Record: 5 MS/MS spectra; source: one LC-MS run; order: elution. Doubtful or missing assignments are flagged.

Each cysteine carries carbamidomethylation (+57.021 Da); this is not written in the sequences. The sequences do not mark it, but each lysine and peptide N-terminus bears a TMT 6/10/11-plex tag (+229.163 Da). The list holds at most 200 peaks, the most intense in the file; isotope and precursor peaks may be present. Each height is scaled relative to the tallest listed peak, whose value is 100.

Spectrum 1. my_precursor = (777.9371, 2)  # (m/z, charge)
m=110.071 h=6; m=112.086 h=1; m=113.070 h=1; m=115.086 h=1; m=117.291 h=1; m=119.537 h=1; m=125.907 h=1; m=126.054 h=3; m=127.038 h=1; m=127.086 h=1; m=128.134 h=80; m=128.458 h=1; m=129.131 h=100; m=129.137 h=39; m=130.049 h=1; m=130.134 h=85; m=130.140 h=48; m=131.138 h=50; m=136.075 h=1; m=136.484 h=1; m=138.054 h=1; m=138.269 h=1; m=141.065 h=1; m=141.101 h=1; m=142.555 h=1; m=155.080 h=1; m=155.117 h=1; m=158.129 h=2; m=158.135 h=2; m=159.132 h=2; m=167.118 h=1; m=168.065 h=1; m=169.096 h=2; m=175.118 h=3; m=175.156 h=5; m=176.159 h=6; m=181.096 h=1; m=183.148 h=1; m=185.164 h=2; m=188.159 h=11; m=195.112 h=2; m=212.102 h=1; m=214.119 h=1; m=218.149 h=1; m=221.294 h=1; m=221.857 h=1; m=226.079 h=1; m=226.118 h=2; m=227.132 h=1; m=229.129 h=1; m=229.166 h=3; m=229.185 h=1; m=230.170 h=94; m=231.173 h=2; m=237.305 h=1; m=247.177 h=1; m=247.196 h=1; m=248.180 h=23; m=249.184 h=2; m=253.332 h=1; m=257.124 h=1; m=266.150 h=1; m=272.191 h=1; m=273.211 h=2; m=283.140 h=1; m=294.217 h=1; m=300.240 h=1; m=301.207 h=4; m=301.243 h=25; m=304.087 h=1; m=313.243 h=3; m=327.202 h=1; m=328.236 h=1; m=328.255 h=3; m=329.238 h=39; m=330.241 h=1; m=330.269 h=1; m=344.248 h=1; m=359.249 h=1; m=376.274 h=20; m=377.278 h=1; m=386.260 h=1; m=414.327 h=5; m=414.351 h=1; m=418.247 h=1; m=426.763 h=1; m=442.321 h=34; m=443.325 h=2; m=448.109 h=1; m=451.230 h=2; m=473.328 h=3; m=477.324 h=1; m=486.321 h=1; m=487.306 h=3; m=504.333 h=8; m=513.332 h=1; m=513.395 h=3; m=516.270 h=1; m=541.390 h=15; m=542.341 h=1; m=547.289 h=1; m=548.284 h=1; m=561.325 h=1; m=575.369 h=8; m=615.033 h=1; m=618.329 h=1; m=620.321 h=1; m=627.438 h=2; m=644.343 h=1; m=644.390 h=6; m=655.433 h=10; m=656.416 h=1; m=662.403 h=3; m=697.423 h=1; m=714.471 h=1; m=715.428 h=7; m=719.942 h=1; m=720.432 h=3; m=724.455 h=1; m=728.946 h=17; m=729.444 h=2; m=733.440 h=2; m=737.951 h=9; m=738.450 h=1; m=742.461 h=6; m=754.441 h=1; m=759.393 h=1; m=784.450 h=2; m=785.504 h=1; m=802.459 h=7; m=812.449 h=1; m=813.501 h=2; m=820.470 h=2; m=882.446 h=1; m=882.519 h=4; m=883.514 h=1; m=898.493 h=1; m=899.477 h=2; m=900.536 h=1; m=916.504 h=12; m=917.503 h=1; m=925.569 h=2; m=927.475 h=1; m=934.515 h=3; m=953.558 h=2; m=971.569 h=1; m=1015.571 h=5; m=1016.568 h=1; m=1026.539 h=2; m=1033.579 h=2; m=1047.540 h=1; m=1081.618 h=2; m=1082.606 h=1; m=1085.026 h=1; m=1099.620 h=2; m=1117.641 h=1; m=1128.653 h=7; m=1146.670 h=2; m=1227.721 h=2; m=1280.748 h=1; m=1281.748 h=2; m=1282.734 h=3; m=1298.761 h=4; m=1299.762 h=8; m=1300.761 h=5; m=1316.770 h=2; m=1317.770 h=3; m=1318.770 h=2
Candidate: VLVNSAS(+79.97)AQK
Match confidence: 0.95
Not ruled out: none found
Modified residues: phosphorylation on S7 | Mass error: +0.8 ppm | Explained intensity: 77% | Bonds covered: 9 of 9 | Protein match: CLIP-associating protein 2 (CLASP2, O75122) | Location: 483-492
Ion assignments:
m/z 129.13: tag reporter
m/z 230.17: cleaved tag
m/z 130.13: tag reporter
m/z 128.13: tag reporter
m/z 131.14: tag reporter
m/z 130.14: tag reporter
m/z 129.14: tag reporter
m/z 329.24: b1
m/z 442.32: b2
m/z 301.24: a1
m/z 376.27: y1
m/z 728.95: precursor-H3PO4 2+
m/z 541.39: b3
m/z 916.50: y7-H3PO4
m/z 655.43: b4
m/z 504.33: y2
m/z 575.37: y3
m/z 802.46: y6-H3PO4
m/z 1128.65: y9-H3PO4
m/z 715.43: y5-H3PO4
m/z 644.39: y4-H3PO4
m/z 742.46: b5
m/z 414.33: a2
m/z 1015.57: y8-H3PO4
m/z 882.52: b7-H3PO4
m/z 513.40: a3
m/z 487.31: y2-NH3
m/z 1081.62: b9-H3PO4
m/z 231.17: cleaved tag M+1
m/z 813.50: b6
m/z 953.56: b8-H3PO4
m/z 443.33: b2 M+1
m/z 729.44: precursor-H3PO4 2+ M+1
m/z 627.44: a4
m/z 1016.57: y8-H3PO4 M+1
m/z 714.47: a5
m/z 724.46: b5-H2O
m/z 486.32: y2-H2O
m/z 330.24: b1 M+1
m/z 917.50: y7-H3PO4 M+1
m/z 359.25: y1-NH3
m/z 327.20: int LVN
m/z 785.50: a6
m/z 377.28: y1 M+1
m/z 214.12: int VN

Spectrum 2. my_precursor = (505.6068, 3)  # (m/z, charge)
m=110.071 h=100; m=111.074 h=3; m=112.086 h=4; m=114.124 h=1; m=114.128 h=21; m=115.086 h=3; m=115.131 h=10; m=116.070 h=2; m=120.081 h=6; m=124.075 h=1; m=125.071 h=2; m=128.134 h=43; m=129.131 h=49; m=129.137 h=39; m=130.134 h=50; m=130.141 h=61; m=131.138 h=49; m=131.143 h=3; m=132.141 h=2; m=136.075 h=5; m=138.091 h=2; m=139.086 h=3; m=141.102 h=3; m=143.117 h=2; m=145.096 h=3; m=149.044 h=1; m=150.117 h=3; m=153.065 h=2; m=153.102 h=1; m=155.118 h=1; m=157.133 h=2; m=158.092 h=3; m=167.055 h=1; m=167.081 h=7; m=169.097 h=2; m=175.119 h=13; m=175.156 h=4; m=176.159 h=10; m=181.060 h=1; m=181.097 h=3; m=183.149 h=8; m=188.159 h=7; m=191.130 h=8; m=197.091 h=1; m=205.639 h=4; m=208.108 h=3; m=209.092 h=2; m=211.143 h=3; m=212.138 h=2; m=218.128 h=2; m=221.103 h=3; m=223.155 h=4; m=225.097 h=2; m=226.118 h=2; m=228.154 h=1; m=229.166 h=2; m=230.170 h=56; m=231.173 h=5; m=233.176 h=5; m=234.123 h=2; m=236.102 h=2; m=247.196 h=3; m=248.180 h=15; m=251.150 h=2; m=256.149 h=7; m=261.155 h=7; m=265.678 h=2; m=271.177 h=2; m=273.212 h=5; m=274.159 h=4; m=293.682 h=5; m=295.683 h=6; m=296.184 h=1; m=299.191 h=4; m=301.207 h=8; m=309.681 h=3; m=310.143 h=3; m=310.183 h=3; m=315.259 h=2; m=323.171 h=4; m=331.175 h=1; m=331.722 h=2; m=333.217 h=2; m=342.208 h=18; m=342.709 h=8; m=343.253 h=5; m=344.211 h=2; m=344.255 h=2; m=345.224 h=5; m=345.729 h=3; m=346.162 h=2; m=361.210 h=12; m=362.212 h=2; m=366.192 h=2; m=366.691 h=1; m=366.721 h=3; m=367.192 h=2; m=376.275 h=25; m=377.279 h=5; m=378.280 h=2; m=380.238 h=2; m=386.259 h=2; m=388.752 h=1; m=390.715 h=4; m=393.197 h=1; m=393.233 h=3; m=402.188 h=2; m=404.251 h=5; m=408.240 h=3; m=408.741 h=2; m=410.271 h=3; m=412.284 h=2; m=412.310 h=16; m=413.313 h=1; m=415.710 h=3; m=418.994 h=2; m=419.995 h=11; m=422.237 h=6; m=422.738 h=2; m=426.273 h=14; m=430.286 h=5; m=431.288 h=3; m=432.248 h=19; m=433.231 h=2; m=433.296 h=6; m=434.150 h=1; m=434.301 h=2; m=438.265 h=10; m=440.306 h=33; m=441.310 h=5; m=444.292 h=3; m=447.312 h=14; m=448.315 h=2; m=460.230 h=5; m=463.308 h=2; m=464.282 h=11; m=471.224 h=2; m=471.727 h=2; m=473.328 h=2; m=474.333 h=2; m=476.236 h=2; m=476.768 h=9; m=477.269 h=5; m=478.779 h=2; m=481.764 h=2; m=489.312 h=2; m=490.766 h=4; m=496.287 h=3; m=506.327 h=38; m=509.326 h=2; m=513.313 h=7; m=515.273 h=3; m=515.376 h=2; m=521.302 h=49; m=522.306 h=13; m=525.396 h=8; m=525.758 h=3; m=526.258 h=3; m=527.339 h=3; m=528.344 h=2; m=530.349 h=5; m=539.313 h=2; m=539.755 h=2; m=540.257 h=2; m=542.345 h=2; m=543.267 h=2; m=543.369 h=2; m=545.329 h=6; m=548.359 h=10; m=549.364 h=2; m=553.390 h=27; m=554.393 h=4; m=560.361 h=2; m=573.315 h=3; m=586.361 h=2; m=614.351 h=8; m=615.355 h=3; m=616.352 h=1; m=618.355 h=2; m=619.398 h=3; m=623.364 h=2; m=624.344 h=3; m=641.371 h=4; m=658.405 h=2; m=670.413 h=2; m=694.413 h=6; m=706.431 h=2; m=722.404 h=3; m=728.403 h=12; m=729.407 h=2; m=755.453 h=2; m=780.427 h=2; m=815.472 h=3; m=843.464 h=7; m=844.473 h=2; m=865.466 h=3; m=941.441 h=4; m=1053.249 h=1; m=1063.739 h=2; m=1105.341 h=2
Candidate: MALS(+79.97)PSATAK
Match confidence: 0.80
Not ruled out: MALSPS(+79.97)ATAK (confidence 0.10)
These differ only in where the modification sits.
Protein match: Dual specificity protein phosphatase CDC14A (CDC14A, Q9UNH5) | Location: 450-459
Ion assignments (best match):
m/z 130.14: tag reporter
m/z 230.17: cleaved tag
m/z 130.13: tag reporter
m/z 129.13: tag reporter
m/z 131.14: tag reporter
m/z 128.13: tag reporter
m/z 129.14: tag reporter
m/z 376.28: y1
m/z 432.25: b2
m/z 447.31: y2
m/z 361.21: b1
m/z 548.36: y3
m/z 614.35: b4-H3PO4
m/z 545.33: b3
m/z 377.28: y1 M+1
m/z 231.17: cleaved tag M+1
m/z 430.29: y2-NH3
m/z 530.35: y3-H2O
m/z 404.25: a2
m/z 131.14: tag reporter
m/z 615.36: b4-H3PO4 M+1
m/z 619.40: y4
m/z 549.36: y3 M+1
m/z 448.32: y2 M+1
m/z 132.14: tag reporter M+1
m/z 265.68: y3-H2O 2+
m/z 362.21: b1 M+1
m/z 333.22: a1
m/z 706.43: y5
m/z 378.28: y1 M+2

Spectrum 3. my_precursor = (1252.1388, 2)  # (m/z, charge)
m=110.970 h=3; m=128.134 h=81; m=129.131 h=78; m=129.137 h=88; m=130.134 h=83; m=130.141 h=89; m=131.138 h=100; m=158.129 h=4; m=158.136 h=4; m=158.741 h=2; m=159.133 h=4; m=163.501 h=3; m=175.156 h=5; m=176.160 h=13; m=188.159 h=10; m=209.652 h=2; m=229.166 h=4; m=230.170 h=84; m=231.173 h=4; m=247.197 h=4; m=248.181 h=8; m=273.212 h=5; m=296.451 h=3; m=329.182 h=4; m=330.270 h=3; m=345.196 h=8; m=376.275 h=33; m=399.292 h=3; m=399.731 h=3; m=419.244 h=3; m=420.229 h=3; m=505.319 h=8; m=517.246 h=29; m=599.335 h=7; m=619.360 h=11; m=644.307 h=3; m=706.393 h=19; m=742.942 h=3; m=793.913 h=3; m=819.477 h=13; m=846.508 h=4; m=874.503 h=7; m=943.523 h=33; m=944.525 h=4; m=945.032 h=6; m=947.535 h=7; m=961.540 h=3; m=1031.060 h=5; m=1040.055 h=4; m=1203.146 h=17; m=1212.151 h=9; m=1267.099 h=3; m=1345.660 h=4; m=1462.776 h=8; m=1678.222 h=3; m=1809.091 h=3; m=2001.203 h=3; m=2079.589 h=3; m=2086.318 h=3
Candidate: DGDKS(+79.97)PMSSLQISNEK
Match confidence: 0.90
Not ruled out: none found
Modified residues: phosphorylation on S5 | Mass error: -0.6 ppm | Explained intensity: 86% | Bonds covered: 10 of 15 | Protein match: Death domain-associated protein 6 (DAXX, Q9UER7) | Location: 491-506
Ion assignments:
m/z 131.14: tag reporter
m/z 130.14: tag reporter
m/z 129.14: tag reporter
m/z 230.17: cleaved tag
m/z 130.13: tag reporter
m/z 128.13: tag reporter
m/z 129.13: tag reporter
m/z 376.28: y1
m/z 943.52: b5-H3PO4
m/z 517.25: b3
m/z 706.39: y4
m/z 1203.15: precursor-H3PO4 2+
m/z 819.48: y5
m/z 619.36: y3
m/z 345.20: b1
m/z 1462.78: y11
m/z 505.32: y2
m/z 874.50: b4
m/z 947.54: y6
m/z 945.03: y13-H3PO4 2+
m/z 1031.06: y15-H3PO4 2+
m/z 231.17: cleaved tag M+1
m/z 846.51: a4
m/z 329.18: int SLQ
m/z 944.53: b5-H3PO4 M+1
m/z 644.31: int PMSSLQ
m/z 793.91: b11-H3PO4 2+

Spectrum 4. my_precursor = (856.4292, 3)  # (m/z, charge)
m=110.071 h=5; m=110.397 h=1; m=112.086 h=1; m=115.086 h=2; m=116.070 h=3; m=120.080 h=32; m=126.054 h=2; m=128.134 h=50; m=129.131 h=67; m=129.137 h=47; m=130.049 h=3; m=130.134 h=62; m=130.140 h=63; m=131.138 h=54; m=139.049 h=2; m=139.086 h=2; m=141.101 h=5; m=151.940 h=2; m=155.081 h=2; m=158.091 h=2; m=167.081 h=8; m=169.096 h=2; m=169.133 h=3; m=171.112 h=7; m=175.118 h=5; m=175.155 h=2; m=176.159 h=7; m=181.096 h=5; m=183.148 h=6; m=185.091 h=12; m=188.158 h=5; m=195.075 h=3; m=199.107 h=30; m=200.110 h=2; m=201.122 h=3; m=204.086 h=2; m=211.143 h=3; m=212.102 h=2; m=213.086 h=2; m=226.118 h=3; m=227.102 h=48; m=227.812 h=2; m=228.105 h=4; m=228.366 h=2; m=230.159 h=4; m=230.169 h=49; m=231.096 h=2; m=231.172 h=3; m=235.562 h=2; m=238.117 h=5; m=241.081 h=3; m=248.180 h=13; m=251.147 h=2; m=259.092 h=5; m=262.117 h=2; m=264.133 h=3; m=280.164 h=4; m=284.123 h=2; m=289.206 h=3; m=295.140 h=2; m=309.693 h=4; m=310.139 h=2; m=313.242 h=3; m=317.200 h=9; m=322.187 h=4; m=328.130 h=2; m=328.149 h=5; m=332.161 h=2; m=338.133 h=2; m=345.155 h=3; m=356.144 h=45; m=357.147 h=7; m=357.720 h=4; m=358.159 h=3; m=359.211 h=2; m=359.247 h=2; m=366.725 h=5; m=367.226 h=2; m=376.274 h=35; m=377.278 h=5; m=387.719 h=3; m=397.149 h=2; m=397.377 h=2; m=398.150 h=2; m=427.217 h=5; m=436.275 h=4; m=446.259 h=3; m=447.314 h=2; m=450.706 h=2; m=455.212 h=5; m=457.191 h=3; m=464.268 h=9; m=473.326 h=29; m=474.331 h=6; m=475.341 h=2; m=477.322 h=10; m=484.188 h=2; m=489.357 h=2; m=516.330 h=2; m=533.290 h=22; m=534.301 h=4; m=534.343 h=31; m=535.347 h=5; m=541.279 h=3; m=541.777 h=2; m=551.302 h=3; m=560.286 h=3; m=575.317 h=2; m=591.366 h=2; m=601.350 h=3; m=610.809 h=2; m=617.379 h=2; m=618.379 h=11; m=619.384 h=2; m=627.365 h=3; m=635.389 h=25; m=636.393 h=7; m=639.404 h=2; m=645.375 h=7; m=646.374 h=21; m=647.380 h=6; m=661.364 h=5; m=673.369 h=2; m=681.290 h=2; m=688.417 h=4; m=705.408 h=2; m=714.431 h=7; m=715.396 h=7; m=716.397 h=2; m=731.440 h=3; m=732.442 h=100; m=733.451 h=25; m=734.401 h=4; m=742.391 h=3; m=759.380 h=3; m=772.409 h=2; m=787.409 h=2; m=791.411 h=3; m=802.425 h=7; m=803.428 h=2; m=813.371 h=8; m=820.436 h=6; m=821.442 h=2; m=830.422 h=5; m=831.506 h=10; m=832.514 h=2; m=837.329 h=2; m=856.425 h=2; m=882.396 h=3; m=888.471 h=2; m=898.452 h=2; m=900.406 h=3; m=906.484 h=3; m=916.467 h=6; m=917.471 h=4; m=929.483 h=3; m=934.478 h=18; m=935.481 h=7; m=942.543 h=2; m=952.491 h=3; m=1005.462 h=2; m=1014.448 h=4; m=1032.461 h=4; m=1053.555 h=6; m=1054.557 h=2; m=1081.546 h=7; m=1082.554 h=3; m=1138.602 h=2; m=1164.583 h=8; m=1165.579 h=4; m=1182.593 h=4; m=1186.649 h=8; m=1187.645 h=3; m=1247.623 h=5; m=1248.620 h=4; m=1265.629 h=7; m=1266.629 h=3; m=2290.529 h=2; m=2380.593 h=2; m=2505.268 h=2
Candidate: SFS(+79.97)LSSNFTTPEEVPTGTK
Match confidence: 0.80
Not ruled out: SFSLS(+79.97)SNFTTPEEVPTGTK (confidence 0.15)
These differ only in where the modification sits.
Protein match: Zinc finger protein with KRAB and SCAN domains 1 (ZKSCAN1, P17029) | Location: 357-375
Ion assignments (best match):
m/z 732.44: y5
m/z 129.13: tag reporter
m/z 130.14: tag reporter
m/z 130.13: tag reporter
m/z 131.14: tag reporter
m/z 128.13: tag reporter
m/z 230.17: cleaved tag
m/z 227.10: int PE
m/z 129.14: tag reporter
m/z 356.14: int PEE
m/z 376.27: y1
m/z 120.08: immonium F
m/z 534.34: y3
m/z 199.11: int TP
m/z 733.45: y5 M+1
m/z 635.39: y4
m/z 533.29: b3-H3PO4
m/z 646.37: b4-H3PO4
m/z 934.48: b7-H3PO4
m/z 831.51: y6
m/z 477.32: y2
m/z 464.27: b2
m/z 317.20: b1
m/z 1186.65: y9
m/z 813.37: b5-H2O
m/z 636.39: y4 M+1
m/z 357.15: int PEE M+1
m/z 714.43: y5-H2O
m/z 171.11: int TP-CO
m/z 935.48: b7-H3PO4 M+1
m/z 1081.55: b8-H3PO4
m/z 647.38: b4-H3PO4 M+1
m/z 820.44: b6-H3PO4
m/z 427.22: int EVPT
m/z 328.15: int TPE
m/z 259.09: int EE
m/z 455.21: int PEEV
m/z 377.28: y1 M+1
m/z 535.35: y3 M+1
m/z 181.10: int TP-H2O
m/z 366.73: y5 2+
m/z 228.11: int PE M+1
m/z 1014.45: b7-H2O
m/z 1032.46: b7
m/z 1182.59: b9-H3PO4
m/z 436.28: a2
m/z 357.72: y5-H2O 2+
m/z 230.16: y2-H2O 2+
m/z 231.17: cleaved tag M+1
m/z 1082.55: b8-H3PO4 M+1
m/z 358.16: int EEV
m/z 241.08: int EE-H2O
m/z 446.26: b2-H2O
m/z 289.21: a1
m/z 900.41: b6-H2O
m/z 457.19: int TPEE
m/z 1187.65: y9 M+1
m/z 201.12: int LS
m/z 200.11: int TP M+1
m/z 856.43: precursor 3+
m/z 359.25: y1-NH3
m/z 942.54: y7-H2O
m/z 821.44: b6-H3PO4 M+1
m/z 338.13: int PEE-H2O
m/z 617.38: y4-H2O
m/z 832.51: y6 M+1
m/z 310.14: int TPE-H2O
m/z 231.10: int EE-CO
m/z 516.33: y3-H2O
m/z 262.12: int NF
m/z 367.23: y5 2+ M+1

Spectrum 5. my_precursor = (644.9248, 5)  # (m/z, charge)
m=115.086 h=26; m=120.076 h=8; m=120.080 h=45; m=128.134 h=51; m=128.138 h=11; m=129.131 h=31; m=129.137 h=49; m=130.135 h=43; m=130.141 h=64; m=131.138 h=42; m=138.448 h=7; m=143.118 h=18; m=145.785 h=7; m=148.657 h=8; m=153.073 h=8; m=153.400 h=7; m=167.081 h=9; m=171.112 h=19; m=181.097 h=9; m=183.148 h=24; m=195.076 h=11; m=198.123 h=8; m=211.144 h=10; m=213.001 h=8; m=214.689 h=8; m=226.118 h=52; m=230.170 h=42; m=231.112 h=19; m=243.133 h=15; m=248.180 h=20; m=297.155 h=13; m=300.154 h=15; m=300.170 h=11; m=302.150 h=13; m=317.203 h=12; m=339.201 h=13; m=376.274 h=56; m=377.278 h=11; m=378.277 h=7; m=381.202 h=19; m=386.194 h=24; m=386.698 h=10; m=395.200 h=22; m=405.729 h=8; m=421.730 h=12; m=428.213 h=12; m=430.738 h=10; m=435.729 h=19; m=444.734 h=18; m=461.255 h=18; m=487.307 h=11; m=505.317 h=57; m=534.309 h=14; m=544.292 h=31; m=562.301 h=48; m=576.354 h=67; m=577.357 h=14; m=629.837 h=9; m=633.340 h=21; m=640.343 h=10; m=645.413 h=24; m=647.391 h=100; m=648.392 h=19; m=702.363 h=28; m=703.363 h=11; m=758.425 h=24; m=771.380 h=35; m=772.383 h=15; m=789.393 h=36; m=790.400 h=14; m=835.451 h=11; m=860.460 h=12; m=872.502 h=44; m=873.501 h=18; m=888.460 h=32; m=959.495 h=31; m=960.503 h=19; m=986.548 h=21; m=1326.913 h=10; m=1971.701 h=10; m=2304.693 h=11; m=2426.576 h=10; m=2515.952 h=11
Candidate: SSGTAS(+79.97)SVAFT(+79.97)PLQGLEIVNPQAAEK
Match confidence: 0.80
Not ruled out: SSGTASS(+79.97)VAFT(+79.97)PLQGLEIVNPQAAEK (confidence 0.15)
These differ only in where the modification sits.
Protein match: U4/U6 small nuclear ribonucleoprotein Prp31 (PRPF31, Q8WWY3) | Location: 445-470
Ion assignments (best match):
m/z 647.39: y4
m/z 576.35: y3
m/z 130.14: tag reporter
m/z 505.32: y2
m/z 376.27: y1
m/z 226.12: int PQ
m/z 128.13: tag reporter
m/z 129.14: tag reporter
m/z 562.30: b4
m/z 120.08: immonium F
m/z 872.50: y6
m/z 130.14: tag reporter
m/z 131.14: tag reporter
m/z 230.17: cleaved tag
m/z 789.39: b7-H3PO4
m/z 888.46: b8-H3PO4
m/z 544.29: b4-H2O
m/z 129.13: tag reporter
m/z 959.50: b9-H3PO4
m/z 702.36: b6-H3PO4
m/z 183.15: int PL-CO
m/z 758.43: y5-NH3
m/z 633.34: b5
m/z 986.55: y7
m/z 648.39: y4 M+1
m/z 960.50: b9-H3PO4 M+1
m/z 171.11: int VA
m/z 873.50: y6 M+1
m/z 461.26: b3
m/z 143.12: int VA-CO
m/z 300.15: int GLE
m/z 243.13: int LE
m/z 534.31: y8-H2O 2+
m/z 790.40: b7-H3PO4 M+1
m/z 577.36: y3 M+1
m/z 339.20: int PLQ
m/z 297.16: int PQA
m/z 317.20: b1
m/z 428.21: int QGLE
m/z 703.36: b6-H3PO4 M+1
m/z 487.31: y2-H2O
m/z 377.28: y1 M+1
m/z 128.14: tag reporter
m/z 211.14: int PL
m/z 198.12: int PQ-CO

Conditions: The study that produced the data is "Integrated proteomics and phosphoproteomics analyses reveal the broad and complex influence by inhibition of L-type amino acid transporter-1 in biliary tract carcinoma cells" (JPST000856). The origin of the sample is Homo sapiens. Sample conditions: strain: KKU-213; material: biliary tract cancer cells; extract: IMAC phosphopeptide enrichment. Protease for the digest: trypsin. What were the spectra measured on? Q Exactive.